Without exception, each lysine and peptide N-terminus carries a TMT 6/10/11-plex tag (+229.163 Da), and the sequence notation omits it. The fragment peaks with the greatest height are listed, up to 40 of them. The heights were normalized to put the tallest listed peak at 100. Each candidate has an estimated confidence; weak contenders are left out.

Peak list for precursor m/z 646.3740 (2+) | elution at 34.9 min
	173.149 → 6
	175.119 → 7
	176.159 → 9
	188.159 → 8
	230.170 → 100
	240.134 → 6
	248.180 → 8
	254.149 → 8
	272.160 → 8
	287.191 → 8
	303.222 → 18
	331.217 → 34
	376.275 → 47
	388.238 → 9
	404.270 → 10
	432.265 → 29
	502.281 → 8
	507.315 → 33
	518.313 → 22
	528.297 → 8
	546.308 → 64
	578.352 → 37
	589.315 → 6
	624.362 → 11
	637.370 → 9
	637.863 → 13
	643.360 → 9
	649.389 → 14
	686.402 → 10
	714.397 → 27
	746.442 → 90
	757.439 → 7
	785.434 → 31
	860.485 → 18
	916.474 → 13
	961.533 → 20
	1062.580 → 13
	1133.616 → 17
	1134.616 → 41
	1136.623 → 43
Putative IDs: {"TTNPAAMK": "99%"}
PTMs: only the fixed ones
Formula: C50[13C]8H100N12[15N]2O16S
Calculated mass: 1290.7372 Da
Precursor mass error: -2.9 ppm
Share of listed intensity explained: 76%
Bond coverage: 7 of 7
Fragment assignments: intact tag = 230.170, y5+ = 746.442, b3+ = 546.308, y1+ = 376.275, y3+ = 578.352, b1+ = 331.217, y2+ = 507.315, b6+ = 785.434, b2+ = 432.265, b5+ = 714.397, a3+ = 518.313, y7+ = 961.533, a1+ = 303.222, y6+ = 860.485, y4+ = 649.389, precursor-NH3++ = 637.863, b7+ = 916.474, a2+ = 404.270, a5+ = 686.402, b4+ = 643.360, precursor-H2O++ = 637.370, b3-H2O+ = 528.297, a6+ = 757.439, PAA internal = 240.134

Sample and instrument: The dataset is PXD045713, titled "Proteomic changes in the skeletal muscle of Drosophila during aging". Sample organism: Drosophila melanogaster. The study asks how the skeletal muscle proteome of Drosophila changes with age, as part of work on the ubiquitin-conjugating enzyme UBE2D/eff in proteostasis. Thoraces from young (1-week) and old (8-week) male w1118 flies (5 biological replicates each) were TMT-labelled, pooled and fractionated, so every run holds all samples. Sample details: run type: fraction series; strain: w1118; material: thorax (skeletal muscle), male; mixed conditions: age 1 week and 8 weeks; fraction: 2. Enzyme: trypsin. Peptides were fragmented with HCD and the spectra were recorded on Orbitrap Fusion.